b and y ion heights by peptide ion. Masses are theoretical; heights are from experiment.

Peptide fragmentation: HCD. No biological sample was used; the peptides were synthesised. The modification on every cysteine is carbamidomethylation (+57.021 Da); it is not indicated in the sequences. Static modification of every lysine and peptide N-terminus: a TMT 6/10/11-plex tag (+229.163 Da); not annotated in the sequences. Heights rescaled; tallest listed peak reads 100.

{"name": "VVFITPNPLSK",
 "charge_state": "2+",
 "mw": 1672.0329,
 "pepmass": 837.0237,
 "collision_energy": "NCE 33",
 "ms2": [[329.239, 73, "b1+"], [376.276, 21, "y1+"], [428.307, 69, "b2+"], [442.774, 4, "y6++"], [463.308, 25, "y2+"], [493.298, 3, "y7++"], [575.375, 65, "b3+"], [576.392, 12, "y3+"], [673.445, 46, "y4+"], [688.460, 62, "b4+"], [787.488, 7, "y5+"], [789.507, 72, "b5+"], [884.540, 100, "y6+"], [985.588, 48, "y7+"], [1000.603, 12, "b7+"], [1098.672, 17, "y8+"], [1210.740, 4, "b9+"], [1245.740, 25, "y9+"], [1297.772, 2, "b10+"], [1344.809, 20, "y10+"]]}

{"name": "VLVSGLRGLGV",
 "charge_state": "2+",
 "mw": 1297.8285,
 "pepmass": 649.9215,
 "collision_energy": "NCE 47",
 "ms2": [[118.086, 7, "y1+"], [175.108, 20, "y2+"], [329.239, 100, "b1+"], [345.213, 1, "y4+"], [442.323, 69, "b2+"], [477.819, 7, "b7++"], [501.314, 6, "y5+"], [506.329, 2, "b8++"], [541.391, 32, "b3+"], [591.382, 2, "b10++"], [614.398, 2, "y6+"], [628.423, 17, "b4+"], [671.420, 5, "y7+"], [685.445, 34, "b5+"], [758.452, 14, "y8+"], [798.529, 9, "b6+"], [857.520, 9, "y9+"], [970.604, 17, "y10+"]]}

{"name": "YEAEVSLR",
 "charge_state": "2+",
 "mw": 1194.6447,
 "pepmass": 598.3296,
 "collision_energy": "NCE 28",
 "ms2": [[175.119, 99, "y1+"], [288.203, 7, "y2+"], [375.235, 7, "y3+"], [393.234, 26, "b1+"], [474.303, 88, "y4+"], [522.276, 35, "b2+"], [593.313, 18, "b3+"], [603.346, 5, "y5+"], [674.383, 37, "y6+"], [722.356, 100, "b4+"], [803.426, 26, "y7+"], [821.424, 41, "b5+"], [908.456, 46, "b6+"], [1021.540, 22, "b7+"]]}

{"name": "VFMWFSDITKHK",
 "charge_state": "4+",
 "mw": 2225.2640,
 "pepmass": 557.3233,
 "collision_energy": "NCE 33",
 "ms2": [[257.171, 4, "y2++"], [290.869, 1, "y3+++"], [324.552, 3, "y4+++"], [329.239, 3, "b1+"], [362.246, 8, "y5+++"], [376.276, 10, "y1+"], [400.589, 1, "y6+++"], [429.599, 11, "y7+++"], [435.800, 8, "y3++"], [476.307, 14, "b2+"], [478.622, 10, "y8+++"], [486.324, 30, "y4++"], [513.335, 11, "y2+"], [540.648, 2, "y9+++"], [542.866, 19, "y5++"], [600.379, 29, "y6++"], [607.348, 47, "b3+"], [643.895, 100, "y7++"], [717.429, 40, "y8++"], [793.427, 35, "b4+"], [810.469, 5, "y9++"], [857.476, 2, "b10++"], [940.495, 6, "b5+"], [1142.554, 6, "b7+"]]}

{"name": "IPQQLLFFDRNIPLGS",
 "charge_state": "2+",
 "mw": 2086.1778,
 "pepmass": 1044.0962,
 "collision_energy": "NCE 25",
 "ms2": [[343.254, 100, "b1+"], [373.208, 25, "y4+"], [440.307, 1, "b2+"], [568.366, 2, "b3+"], [696.424, 3, "b4+"], [744.432, 3, "b10++"], [756.436, 19, "y7+"], [801.454, 3, "b11++"], [809.508, 4, "b5+"], [857.996, 33, "b12++"], [871.463, 2, "y8+"], [872.973, 25, "y15++"], [906.522, 1, "b13++"], [922.592, 4, "b6+"], [963.064, 7, "b14++"], [991.575, 8, "b15++"], [1018.532, 4, "y9+"], [1069.661, 2, "b7+"], [1165.600, 3, "y10+"], [1278.684, 2, "y11+"], [1331.756, 6, "b9+"], [1391.768, 1, "y12+"], [1714.984, 2, "b12+"], [1744.938, 10, "y15+"]]}

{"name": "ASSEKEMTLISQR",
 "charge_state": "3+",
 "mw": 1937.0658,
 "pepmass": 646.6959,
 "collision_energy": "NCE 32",
 "ms2": [[175.119, 55, "y1+"], [301.207, 18, "b1+"], [390.210, 9, "y3+"], [481.290, 9, "b5++"], [545.811, 45, "b6++"], [604.314, 18, "b4+"], [611.331, 27, "b7++"], [661.855, 73, "b8++"], [667.887, 36, "y9++"], [717.425, 9, "y6+"], [718.397, 100, "b9++"], [774.939, 82, "b10++"], [775.924, 18, "y11++"], [818.455, 36, "b11++"], [819.440, 45, "y12++"], [848.466, 18, "y7+"], [882.484, 45, "b12++"]]}

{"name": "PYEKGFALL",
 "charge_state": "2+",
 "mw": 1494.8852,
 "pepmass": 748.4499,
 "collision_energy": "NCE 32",
 "ms2": [[245.186, 2, "y2+"], [488.797, 12, "b4++"], [490.286, 5, "b2+"], [517.308, 11, "b5++"], [590.842, 45, "b6++"], [619.329, 12, "b3+"], [626.361, 100, "b7++"], [682.903, 90, "b8++"], [877.571, 7, "y6+"], [1006.613, 4, "y7+"], [1169.677, 3, "y8+"], [1180.677, 1, "b6+"]]}